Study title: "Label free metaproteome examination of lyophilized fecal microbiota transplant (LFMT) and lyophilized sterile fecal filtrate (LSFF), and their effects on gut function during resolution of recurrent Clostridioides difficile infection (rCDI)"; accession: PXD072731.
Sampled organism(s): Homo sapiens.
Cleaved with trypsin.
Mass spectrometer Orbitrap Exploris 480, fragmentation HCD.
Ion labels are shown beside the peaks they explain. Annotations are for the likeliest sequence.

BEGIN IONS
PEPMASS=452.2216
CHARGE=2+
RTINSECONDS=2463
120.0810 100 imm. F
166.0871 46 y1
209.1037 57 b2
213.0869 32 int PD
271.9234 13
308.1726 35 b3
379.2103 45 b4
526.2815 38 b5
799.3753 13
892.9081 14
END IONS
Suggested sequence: AHVAFPDF
Estimated confidence: 99%
Modifications: none
Elemental formula: C44H58N10O11
Mass error: -0.0 ppm
Bonds covered: 5 of 7
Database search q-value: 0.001
Measured neutral mass: 902.429 Da